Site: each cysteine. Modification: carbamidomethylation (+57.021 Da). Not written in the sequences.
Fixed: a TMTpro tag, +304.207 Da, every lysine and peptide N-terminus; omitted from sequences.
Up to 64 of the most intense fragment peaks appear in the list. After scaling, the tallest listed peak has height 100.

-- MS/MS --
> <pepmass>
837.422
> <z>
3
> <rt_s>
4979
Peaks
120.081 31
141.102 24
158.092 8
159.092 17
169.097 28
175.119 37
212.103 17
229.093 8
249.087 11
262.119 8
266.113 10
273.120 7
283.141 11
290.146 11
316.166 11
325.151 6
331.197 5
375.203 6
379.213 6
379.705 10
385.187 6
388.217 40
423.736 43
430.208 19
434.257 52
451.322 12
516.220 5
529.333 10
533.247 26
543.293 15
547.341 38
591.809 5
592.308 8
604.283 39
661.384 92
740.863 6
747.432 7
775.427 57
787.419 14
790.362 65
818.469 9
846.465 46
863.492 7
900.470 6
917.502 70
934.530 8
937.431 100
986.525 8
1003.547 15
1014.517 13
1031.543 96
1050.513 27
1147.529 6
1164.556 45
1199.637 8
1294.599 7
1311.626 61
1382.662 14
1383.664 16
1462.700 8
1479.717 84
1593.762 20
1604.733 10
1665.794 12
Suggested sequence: ELNNAANPAFNLFWAGWDR
Probability correct: 99%
Alternative assignments: none
Modifications: only the fixed ones
Monoisotopic mass: 2509.2463 Da
Explained intensity: 85%
From protein: Protease 1 (P15636)
Location: 323-341
Species: Achromobacter lyticus
Neutral mass: 2509.244 Da
Peptide ends: one end was not made by the enzyme
Residues the ladder does not order: G16-W17
Peak assignments:
- 120.08: imm(F)
- 141.10: int. PA-CO
- 158.09: y1-NH3
- 159.09: imm(W)
- 169.10: int. PA
- 175.12: y1
- 212.10: int. NP
- 229.09: int. NN
- 262.12: int. FN
- 273.12: y2-NH3
- 283.14: int. ANP
- 290.15: y2
- 316.17: int. PAF
- 375.20: int. FNL
- 430.21: int. NPAF
- 434.26: b1
- 516.22: y4-NH3
- 529.33: b2-H2O
- 533.25: y4
- 543.29: int. PAFNL
- 547.34: b2
- 604.28: y5
- 661.38: b3
- 747.43: a4
- 775.43: b4
- 790.36: y6
- 818.47: a5
- 846.47: b5
- 900.47: b6-NH3
- 917.50: b6
- 937.43: y7
- 1003.55: a7
- 1014.52: b7-NH3
- 1031.54: b7
- 1050.51: y8
- 1147.53: y9-NH3
- 1164.56: y9
- 1199.64: b9
- 1294.60: y10-NH3
- 1311.63: y10
- 1382.66: y11
- 1383.66: y11 13C
- 1462.70: y12-NH3
- 1479.72: y12
- 1593.76: y13

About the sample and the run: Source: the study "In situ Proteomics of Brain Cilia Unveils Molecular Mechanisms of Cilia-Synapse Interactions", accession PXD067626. Sampled organism(s): Mus musculus. Sample conditions: extract: streptavidin-enriched biotinylated proteins; fraction: fraction 10. Cleaved with trypsin. Spectra were acquired by HCD fragmentation.